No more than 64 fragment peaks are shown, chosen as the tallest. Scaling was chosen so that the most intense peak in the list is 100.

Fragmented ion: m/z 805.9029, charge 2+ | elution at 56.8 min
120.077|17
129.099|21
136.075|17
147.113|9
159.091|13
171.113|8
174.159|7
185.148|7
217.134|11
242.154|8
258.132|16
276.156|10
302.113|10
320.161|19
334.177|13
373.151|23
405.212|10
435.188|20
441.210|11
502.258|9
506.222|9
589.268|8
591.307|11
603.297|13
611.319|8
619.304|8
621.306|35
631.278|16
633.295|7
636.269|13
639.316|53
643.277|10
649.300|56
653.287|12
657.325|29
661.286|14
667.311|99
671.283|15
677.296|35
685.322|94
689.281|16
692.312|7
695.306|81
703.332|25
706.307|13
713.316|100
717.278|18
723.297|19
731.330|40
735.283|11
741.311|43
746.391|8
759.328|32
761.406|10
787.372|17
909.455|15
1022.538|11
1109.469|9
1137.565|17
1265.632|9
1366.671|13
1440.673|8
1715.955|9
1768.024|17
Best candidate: FPTQDLYDELIEK (99%)
Mods: none | Molecular formula: C74H111N15O25 | Mass error: +2.3 ppm | Bond coverage: 9 of 12 | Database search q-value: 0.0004 | Neutral mass: 1609.791 Da | Termini: one end was not made by the enzyme | Stretches of unproven order: F1-P2, D8-E9
Interpreted peaks: 685.322 (b_6-NH3); 136.075 (Y immonium); 1137.565 (y_9); 909.455 (y_7); 1366.671 (y_11); 217.134 (a_2); 1022.538 (y_8); 276.156 (y_2); 1265.632 (y_10); 147.113 (y_1); 1109.469 (b_9); 746.391 (y_6)

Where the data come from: Proteins were cut into peptides with trypsin.